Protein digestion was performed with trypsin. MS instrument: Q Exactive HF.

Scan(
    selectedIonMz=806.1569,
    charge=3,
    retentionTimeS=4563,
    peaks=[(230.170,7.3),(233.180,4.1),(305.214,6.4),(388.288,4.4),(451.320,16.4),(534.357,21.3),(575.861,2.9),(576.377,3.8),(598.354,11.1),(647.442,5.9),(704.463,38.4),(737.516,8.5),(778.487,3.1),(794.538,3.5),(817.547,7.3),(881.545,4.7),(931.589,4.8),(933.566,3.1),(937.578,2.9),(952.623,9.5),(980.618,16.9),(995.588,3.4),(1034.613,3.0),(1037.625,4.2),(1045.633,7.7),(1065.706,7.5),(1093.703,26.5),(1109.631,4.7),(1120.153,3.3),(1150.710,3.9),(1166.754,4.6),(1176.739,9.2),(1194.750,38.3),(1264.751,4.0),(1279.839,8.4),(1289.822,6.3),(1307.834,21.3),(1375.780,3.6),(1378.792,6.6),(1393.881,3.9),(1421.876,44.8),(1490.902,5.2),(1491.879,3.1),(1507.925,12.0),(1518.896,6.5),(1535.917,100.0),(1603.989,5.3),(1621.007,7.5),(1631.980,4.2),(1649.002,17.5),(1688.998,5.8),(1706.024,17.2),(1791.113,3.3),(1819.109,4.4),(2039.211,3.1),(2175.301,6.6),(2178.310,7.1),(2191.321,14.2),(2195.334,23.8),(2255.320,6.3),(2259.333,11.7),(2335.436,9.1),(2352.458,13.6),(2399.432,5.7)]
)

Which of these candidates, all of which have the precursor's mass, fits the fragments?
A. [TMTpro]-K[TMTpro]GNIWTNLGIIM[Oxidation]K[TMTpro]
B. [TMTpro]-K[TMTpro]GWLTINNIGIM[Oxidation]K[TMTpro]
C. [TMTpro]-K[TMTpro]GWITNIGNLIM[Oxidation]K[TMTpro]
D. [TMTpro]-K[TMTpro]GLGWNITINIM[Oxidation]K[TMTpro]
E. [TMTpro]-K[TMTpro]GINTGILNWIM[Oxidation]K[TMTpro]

Answer: B, [TMTpro]-K[TMTpro]GWLTINNIGIM[Oxidation]K[TMTpro].

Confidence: 0.99
What each peak is: 305.214: whole tag, 451.320: y1, 534.357: y2-CH4SO, 598.354: y2, 647.442: y3-CH4SO, 704.463: y4-CH4SO, 737.516: b1, 794.538: b2, 817.547: y5-CH4SO, 881.545: y5, 931.589: y6-CH4SO, 952.623: a3, 980.618: b3, 995.588: y6, 1045.633: y7-CH4SO, 1065.706: a4, 1093.703: b4, 1109.631: y7, 1166.754: a5, 1176.739: b5-H2O, 1194.750: b5, 1279.839: a6, 1289.822: b6-H2O, 1307.834: b6, 1393.881: a7, 1421.876: b7, 1507.925: a8, 1518.896: b8-NH3, 1535.917: b8, 1621.007: a9, 1631.980: b9-NH3, 1649.002: b9, 1688.998: b10-NH3, 1706.024: b10, 1791.113: a11, 1819.109: b11